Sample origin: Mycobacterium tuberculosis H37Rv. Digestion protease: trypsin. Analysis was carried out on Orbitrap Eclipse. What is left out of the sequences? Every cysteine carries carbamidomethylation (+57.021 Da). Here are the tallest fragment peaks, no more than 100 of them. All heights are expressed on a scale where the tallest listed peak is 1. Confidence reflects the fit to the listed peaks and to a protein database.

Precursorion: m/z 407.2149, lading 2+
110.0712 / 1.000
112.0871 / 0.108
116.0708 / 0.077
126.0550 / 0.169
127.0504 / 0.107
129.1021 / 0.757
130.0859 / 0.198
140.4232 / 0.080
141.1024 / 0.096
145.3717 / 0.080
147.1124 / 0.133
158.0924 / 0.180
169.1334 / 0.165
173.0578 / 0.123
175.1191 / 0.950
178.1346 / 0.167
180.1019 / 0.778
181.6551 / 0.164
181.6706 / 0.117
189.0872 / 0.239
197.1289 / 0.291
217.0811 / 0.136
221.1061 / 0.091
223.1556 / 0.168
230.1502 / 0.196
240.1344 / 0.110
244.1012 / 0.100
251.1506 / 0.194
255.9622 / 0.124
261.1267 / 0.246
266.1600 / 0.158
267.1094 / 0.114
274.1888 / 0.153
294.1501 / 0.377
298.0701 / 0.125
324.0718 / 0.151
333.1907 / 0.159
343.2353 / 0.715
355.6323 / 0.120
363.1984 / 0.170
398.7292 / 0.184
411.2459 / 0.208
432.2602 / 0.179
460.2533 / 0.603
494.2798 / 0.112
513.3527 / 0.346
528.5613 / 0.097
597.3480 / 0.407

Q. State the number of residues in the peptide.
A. The peptide is 7 residues long.

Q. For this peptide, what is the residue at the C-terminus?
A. Arginine (R).

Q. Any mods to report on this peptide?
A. None to report.

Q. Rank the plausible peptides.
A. SESVHVR, 85%

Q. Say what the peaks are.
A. 110.0712: imm(H), 112.0871: imm(R-NH3), 158.0924: y1-NH3, 175.1191: y1, 189.0872: a2, 217.0811: b2, 274.1888: y2, 411.2459: y3, 597.3480: y5

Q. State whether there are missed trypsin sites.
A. Missed cleavages: none.

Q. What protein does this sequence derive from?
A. Bifunctional protein PyrR (pyrR, P9WHK3), residues 173 to 179.

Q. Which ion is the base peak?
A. The signal at m/z 110.0712 corresponds to imm(H), namely the immonium ion of histidine.

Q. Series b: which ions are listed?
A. b2.